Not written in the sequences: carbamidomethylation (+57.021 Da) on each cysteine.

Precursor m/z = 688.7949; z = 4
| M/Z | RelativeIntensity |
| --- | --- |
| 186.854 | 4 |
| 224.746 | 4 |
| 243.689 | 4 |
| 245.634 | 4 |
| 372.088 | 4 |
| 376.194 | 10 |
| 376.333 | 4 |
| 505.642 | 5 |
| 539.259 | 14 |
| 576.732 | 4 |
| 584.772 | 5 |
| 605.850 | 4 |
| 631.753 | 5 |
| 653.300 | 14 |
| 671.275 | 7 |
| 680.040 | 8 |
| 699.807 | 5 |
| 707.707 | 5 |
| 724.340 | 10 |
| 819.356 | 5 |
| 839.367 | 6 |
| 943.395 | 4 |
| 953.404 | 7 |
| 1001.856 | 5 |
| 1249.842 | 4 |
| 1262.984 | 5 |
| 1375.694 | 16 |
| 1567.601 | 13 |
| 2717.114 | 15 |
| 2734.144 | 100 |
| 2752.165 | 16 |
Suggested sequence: QGEHYSASTHQQDDSKNDANYGGSR
Posterior probability: 0.90
Modified residues: none | Molecular formula: C110H162N38O46 | Precursor mass error: -0.0 ppm | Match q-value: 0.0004 | Order taken from the database: Q1-Q12, S15-K16, G22-R25
Identified fragments: 376.194 y4+, 539.259 y5+, 584.772 y11++, 653.300 y6+, 699.807 y13++, 724.340 y7+, 839.367 y8+, 943.395 b9-H2O+, 953.404 y9+, 1567.601 b14-NH3+, 2752.165 parent+

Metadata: Source organism: Saccharomyces cerevisiae. Conditions of this sample: material: affinity pull-down eluate. enzyme=trypsin. Mass spectrometer: Orbitrap Fusion Lumos. Fragment m/z values are singly charged equivalents where a charge could be assigned, and as recorded otherwise.